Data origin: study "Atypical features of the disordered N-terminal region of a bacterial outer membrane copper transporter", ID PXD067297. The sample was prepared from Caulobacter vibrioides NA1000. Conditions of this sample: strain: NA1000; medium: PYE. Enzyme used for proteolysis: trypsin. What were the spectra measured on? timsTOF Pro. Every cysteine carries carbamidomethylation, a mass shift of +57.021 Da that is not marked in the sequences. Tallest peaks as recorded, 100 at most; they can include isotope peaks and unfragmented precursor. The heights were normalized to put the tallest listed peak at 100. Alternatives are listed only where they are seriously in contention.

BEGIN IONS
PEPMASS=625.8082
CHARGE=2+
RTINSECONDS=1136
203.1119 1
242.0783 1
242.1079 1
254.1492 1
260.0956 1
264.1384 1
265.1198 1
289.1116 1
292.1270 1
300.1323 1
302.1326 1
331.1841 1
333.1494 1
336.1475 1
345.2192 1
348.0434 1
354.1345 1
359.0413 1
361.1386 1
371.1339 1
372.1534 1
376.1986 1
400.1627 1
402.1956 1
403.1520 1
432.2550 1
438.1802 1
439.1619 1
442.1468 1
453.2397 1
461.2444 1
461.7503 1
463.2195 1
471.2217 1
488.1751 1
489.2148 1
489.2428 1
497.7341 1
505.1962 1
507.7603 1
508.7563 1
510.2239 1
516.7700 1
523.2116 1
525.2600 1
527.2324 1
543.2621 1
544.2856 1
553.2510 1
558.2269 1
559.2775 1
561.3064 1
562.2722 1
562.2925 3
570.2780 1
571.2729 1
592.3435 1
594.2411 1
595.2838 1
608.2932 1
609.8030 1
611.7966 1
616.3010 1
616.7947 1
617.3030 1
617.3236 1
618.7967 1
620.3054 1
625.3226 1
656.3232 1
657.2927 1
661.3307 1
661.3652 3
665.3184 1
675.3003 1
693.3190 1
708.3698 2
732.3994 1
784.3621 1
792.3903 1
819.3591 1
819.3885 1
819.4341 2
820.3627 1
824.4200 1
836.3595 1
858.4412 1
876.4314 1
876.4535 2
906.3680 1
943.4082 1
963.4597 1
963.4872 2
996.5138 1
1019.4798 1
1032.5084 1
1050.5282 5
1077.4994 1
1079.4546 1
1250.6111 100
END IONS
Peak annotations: 345.22 y3 +LGR, 432.26 y4 +S, 561.31 y5 +E, 708.37 y6 +F, 461.24 y8^2 +GR, 1050.53 y9 +E, 543.26 b5, 819.36 b7 +FE, 1019.48 b9 +SL, 1032.51 y9-H2O, 516.77 y9-H2O^2, 302.13 a3, 616.79 precursor-H2O^2, 1250.61 precursor, 461.75 y8^2 isotope, 820.36 b7 isotope
Candidates, best first:
1. AEEGRFESLGR, highly likely, 90%
Mods: none
Formula: C52H83N17O19
Monoisotopic mass: 1249.6051 Da
From protein: DUF983 domain-containing protein (CCNA_03214, A0A0H3CCP1)
Residues: 118-128
Precursor neutral mass: 1249.602 Da